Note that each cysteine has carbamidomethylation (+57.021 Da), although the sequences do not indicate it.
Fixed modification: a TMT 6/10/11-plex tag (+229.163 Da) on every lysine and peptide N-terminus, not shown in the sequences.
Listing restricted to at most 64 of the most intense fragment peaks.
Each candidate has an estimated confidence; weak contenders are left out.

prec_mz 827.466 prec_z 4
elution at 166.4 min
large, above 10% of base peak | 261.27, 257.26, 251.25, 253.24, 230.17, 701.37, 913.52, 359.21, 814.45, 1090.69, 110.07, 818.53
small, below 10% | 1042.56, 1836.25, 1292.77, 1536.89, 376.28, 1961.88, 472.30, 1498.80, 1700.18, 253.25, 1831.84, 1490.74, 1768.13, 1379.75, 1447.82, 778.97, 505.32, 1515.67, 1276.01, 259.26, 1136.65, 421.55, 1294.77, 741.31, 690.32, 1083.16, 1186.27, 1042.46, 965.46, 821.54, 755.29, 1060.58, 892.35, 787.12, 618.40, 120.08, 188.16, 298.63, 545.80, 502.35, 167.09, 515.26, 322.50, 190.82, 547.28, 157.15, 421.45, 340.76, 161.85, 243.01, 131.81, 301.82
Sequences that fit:
#1 EINDLVEKENQMIMADKLEK - near certain
PTMs: only the fixed ones; Molecular formula: C133[13C]16H252N30[15N]4O44S2; Intensity explained: 23%; Backbone bonds with an ion: 12 of 19; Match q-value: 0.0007; Protein match: Heat shock 70kDa protein 4 (MGAL_10B001456, A0A8B6HQH7)
Explained peaks:
- whole tag, 230.17
- b1, 359.21
- y1, 376.28
- b2, 472.30
- y2, 505.32
- y3, 618.40
- b4, 701.37
- b5, 814.45
- b6, 913.52
- b7, 1042.56
- y5, 1090.69
- y7, 1292.77
- y9, 1536.89

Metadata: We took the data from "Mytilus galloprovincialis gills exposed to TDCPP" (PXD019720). The sample under study is from Mytilus galloprovincialis. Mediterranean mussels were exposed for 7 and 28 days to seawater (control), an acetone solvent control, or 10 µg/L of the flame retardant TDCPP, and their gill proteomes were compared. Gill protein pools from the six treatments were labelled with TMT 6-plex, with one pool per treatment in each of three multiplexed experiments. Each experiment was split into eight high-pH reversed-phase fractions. Experimental condition: run type: fraction series; material: gills; mixed conditions: control, solvent control (acetone) and TDCPP 10 µg/L at 7 and 28 days; extract: high pH reversed-phase peptide fraction; fraction: fraction 4. Protein cleavage by trypsin. Source instrument: LTQ Orbitrap Elite.